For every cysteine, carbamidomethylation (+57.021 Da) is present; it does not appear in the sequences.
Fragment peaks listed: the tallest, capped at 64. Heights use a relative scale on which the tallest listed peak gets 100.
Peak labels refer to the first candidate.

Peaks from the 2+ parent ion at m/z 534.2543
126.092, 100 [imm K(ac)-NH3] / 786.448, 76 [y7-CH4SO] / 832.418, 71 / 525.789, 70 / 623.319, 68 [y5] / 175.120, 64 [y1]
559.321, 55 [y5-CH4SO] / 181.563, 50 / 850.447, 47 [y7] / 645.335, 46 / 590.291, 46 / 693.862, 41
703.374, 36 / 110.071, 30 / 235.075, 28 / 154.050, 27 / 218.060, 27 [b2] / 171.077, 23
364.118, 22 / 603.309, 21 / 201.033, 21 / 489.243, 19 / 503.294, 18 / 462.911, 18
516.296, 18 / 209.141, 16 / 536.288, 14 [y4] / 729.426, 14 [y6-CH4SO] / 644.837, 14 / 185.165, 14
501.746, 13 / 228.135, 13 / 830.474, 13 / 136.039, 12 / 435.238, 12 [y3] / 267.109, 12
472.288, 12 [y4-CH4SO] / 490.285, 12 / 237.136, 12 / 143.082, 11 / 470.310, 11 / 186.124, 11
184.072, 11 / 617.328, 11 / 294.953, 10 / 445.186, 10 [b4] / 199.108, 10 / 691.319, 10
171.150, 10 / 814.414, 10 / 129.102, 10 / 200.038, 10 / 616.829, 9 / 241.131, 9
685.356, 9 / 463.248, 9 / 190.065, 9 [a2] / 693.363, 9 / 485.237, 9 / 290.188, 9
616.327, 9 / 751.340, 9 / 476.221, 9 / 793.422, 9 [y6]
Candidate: GCGK[+42.0106]STLM[+15.9949]R
Est. probability: 99%
Runners-up: n/a
Chemical formula: C41H74N14O15S2 | Calculated monoisotopic mass: 1066.4900 Da | Mass error: +3.8 ppm | Explained intensity: 35% | Bonds covered: 6 of 8 | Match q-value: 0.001 | From protein: Elongation factor 3A (YEF3, P16521) | Species: Saccharomyces cerevisiae | Precursor neutral mass: 1066.494 Da | Specificity: one end was not made by the enzyme | Order not fixed by the main ion series: G1-C2, L7-M8

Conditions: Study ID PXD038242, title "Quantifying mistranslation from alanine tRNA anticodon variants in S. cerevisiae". Sample: Saccharomyces cerevisiae. Cleavage enzyme: trypsin. Tandem mass spectra were obtained on Orbitrap Eclipse by means of HCD fragmentation.